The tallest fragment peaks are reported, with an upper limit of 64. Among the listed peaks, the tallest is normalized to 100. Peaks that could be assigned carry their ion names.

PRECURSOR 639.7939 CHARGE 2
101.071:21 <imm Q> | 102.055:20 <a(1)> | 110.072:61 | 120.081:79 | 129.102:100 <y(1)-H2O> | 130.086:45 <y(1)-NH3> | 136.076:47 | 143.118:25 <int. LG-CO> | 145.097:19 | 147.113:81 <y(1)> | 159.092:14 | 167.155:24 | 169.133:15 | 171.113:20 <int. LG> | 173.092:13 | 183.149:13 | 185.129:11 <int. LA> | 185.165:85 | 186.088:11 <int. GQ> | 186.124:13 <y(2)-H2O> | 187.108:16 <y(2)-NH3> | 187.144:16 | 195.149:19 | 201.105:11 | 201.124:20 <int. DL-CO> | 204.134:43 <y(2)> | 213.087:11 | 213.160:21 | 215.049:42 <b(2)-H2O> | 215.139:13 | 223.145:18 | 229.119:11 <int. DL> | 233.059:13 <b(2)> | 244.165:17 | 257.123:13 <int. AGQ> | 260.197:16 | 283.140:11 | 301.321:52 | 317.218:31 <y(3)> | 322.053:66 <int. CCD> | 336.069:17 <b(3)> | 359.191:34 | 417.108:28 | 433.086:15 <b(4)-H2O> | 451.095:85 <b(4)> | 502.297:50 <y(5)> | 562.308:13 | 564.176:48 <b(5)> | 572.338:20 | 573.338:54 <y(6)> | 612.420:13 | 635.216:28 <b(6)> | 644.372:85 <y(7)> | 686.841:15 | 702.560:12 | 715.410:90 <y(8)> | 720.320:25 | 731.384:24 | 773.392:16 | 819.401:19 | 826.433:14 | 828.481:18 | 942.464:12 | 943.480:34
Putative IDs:
- [Acetyl]-SCCDLAAAGQLGK - 99%
PTMs: acetylation on the N-terminus
Molecular formula: C51H87N15O19S2
Monoisotopic mass: 1277.5744 Da
Error: -0.9 ppm
Intensity explained: 55%
Backbone bonds with an ion: 10 of 12
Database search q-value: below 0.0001
Protein match: Neurochondrin (Ncdn, Q9Z0E0)
Precursor neutral mass: 1277.573 Da
Stretches of unproven order: S1-C2, G9-Q10

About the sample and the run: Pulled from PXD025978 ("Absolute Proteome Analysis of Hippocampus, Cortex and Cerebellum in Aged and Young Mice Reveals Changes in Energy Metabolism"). Sample species: Mus musculus. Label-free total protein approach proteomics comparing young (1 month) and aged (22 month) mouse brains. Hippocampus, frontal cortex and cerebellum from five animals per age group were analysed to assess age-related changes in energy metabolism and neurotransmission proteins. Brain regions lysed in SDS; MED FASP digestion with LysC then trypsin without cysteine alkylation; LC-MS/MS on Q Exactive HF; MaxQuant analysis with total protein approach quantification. The sample: strain: C57BL/10J; extract: SDS lysate, MED FASP LysC and trypsin digest. The proteins underwent trypsin digestion. These are HCD spectra acquired on Q Exactive HF.